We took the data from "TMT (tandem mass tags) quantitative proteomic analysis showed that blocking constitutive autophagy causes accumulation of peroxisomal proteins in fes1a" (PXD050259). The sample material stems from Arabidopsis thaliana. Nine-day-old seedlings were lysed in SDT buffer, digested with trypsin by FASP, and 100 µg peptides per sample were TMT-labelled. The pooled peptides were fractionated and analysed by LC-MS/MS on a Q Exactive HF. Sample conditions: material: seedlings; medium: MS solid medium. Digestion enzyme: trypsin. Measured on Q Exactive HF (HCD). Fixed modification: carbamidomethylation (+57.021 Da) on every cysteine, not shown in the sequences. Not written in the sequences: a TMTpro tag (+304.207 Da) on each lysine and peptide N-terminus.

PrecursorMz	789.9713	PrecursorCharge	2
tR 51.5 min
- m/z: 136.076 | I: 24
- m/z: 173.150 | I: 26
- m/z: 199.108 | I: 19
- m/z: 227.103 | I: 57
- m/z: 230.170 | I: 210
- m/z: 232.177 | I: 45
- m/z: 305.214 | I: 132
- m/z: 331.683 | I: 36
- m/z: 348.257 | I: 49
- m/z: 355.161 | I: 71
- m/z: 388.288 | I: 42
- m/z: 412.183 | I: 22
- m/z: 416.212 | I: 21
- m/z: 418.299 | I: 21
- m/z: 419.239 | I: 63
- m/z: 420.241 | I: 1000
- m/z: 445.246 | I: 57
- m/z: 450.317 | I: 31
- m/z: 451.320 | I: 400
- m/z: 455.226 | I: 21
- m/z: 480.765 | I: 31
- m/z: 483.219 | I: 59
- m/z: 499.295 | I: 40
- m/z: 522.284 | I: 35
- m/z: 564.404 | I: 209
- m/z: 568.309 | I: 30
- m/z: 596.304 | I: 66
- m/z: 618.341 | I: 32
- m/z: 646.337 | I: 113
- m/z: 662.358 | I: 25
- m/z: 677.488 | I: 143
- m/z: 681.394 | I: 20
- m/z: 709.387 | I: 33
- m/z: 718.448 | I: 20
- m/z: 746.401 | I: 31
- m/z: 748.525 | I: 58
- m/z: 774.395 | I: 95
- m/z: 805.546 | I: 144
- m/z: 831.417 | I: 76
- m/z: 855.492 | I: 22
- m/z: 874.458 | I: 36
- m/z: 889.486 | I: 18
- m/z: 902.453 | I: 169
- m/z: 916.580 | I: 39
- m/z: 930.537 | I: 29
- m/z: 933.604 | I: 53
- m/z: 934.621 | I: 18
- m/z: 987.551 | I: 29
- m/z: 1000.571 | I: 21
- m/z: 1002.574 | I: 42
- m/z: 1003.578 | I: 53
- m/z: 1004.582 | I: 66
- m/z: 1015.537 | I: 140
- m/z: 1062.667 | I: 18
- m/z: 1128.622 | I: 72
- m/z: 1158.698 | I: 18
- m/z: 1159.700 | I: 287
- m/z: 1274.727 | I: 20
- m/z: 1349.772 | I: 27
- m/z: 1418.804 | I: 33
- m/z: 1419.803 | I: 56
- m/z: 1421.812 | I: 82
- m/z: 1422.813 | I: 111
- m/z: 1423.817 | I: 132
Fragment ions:
- 451.320: y1 +K
- 564.404: y2 +L
- 677.488: y3 +L
- 748.525: y4 +A
- 805.546: y5 +G
- 933.604: y6 +Q
- 1159.700: y8 +PE
- 420.241: b1 +D
- 646.337: b3 +PE
- 774.395: b4 +Q
- 831.417: b5 +G
- 902.453: b6 +A
- 1015.537: b7 +L
- 1128.622: b8 +L
- 916.580: y6-NH3
- 618.341: a3
- 746.401: a4
- 874.458: a6
- 199.108: int(PE-CO)
- 227.103: int(PE)
- 355.161: int(PEQ)
- 412.183: int(PEQG)
- 483.219: int(PEQGA)
- 596.304: int(PEQGAL)
- 305.214: intact tag
Peptide call: DPEQGALLK 99%
Mods: only the fixed ones
Formula: C58[13C]14H121N13[15N]4O21
Error: +0.4 ppm
Residues the ladder does not order: P2-E3